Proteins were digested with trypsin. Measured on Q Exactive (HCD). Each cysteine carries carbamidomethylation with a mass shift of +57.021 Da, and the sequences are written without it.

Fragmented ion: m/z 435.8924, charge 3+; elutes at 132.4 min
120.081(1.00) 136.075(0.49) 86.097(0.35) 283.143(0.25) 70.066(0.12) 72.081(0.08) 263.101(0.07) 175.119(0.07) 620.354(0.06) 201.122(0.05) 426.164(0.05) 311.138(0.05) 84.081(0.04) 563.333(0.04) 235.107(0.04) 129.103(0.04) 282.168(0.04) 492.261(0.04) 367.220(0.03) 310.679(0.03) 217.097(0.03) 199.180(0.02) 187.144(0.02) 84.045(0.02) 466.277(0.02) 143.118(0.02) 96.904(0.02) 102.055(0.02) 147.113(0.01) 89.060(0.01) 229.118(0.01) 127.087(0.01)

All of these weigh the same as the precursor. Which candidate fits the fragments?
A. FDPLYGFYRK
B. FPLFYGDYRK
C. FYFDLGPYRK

The answer is C. Matched b and y ions by option: 3 for A, 2 for B and 8 for C.

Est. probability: 99%
Marked peaks: [(147.113, "y1 +K"), (466.277, "y3 +YR"), (563.333, "y4 +P"), (282.168, "y4(2+)"), (620.354, "y5 +G"), (310.679, "y5(2+)"), (367.220, "y6(2+) +L"), (311.138, "b2 +FY"), (129.103, "y1-H2O"), (283.143, "a2"), (201.122, "int(DL-CO)"), (229.118, "int(DL)"), (235.107, "int(FD-CO)"), (263.101, "int(FD)"), (426.164, "int(YFD)"), (70.066, "Imm-P"), (84.081, "Imm-K-NH3"), (86.097, "Imm-L/I"), (120.081, "Imm-F"), (136.075, "Imm-Y")]